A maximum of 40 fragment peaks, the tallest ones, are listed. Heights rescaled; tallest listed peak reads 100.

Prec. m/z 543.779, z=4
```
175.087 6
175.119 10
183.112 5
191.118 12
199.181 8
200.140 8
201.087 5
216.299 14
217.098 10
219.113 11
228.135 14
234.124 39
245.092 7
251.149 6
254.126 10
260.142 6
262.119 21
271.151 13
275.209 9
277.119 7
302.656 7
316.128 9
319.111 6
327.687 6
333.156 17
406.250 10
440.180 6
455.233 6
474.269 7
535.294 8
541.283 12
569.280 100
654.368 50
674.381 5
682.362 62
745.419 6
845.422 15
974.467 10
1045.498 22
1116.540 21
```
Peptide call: NRPSNIINFAAEYFEMKK
Certainty: near certain
Other possibilities: none
Explained intensity: 80%
Neutral mass: 2171.087 Da
Order taken from the database: N1-R2, P3-S4, I7-F9, Y13-F14
Peak assignments:
mz,ion
275.209,y2 +KK
406.250,y3 +M
535.294,y4 +E
845.422,y6 +YF
974.467,y7 +E
1045.498,y8 +A
1116.540,y9 +A
271.151,b2 +NR
455.233,b4 +PS
569.280,b5 +N
682.362,b6 +I
254.126,b2-NH3
219.113,b4-H2O++
541.283,a5
654.368,a6
200.140,internal-NI-CO
201.087,internal-AE
228.135,internal-NI
234.124,internal-NF-CO
260.142,internal-MK
262.119,internal-NF
277.119,internal-FE
333.156,internal-NFA
440.180,internal-EYF

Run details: Species: Echinococcus multilocularis. Recorded for this sample: material: metacestode vesicle tissue; method: nanoLC C18, Q Exactive, data-dependent label-free. The proteins underwent trypsin digestion. Peptides were fragmented with HCD.